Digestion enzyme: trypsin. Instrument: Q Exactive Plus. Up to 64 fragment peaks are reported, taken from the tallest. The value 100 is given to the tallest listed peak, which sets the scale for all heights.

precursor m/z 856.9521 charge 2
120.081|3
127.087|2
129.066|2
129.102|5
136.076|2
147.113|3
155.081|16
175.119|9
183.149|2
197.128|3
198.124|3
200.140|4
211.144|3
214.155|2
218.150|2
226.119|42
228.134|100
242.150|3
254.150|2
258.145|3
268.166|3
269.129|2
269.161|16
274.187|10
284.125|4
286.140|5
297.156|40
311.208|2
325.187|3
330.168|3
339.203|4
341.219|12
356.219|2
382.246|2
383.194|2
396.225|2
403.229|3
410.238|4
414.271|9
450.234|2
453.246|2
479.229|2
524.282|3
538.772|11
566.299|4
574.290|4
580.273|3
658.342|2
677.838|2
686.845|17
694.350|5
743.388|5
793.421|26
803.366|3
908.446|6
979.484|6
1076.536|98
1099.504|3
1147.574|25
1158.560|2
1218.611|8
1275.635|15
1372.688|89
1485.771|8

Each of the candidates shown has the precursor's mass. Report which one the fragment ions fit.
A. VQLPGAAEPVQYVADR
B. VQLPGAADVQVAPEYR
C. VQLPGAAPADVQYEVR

C (VQLPGAAPADVQYEVR). Matched fragment ions of the b and y series: 13 for A, 13 for B and 20 for C.

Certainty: very strong, 99%
Interpreted peaks: 127.087 = int(PG-CO) | 129.066 = int(GA) | 136.076 = immonium Y | 155.081 = int(PG) | 175.119 = y(1)+ | 183.149 = int(LP-CO) | 200.140 = a(2)+ | 211.144 = int(LP) | 214.155 = int(QL-CO) | 226.119 = int(PGA) | 228.134 = b(2)+ | 242.150 = int(QL) | 268.166 = int(LPG) | 274.187 = y(2)+ | 284.125 = int(PAD) | 286.140 = int(ADV) | 297.156 = int(PGAA) | 339.203 = int(QLP) | 341.219 = b(3)+ | 383.194 = int(PADV) | 396.225 = int(QLPG) | 403.229 = y(3)+ | 538.772 = y(9)++ | 566.299 = y(4)+ | 574.290 = y(10)++ | 677.838 = y(13)-H2O++ | 686.845 = y(13)++ | 694.350 = y(5)+ | 743.388 = y(14)++ | 793.421 = y(6)+ | 908.446 = y(7)+ | 979.484 = y(8)+ | 1076.536 = y(9)+ | 1147.574 = y(10)+ | 1218.611 = y(11)+ | 1275.635 = y(12)+ | 1372.688 = y(13)+ | 1485.771 = y(14)+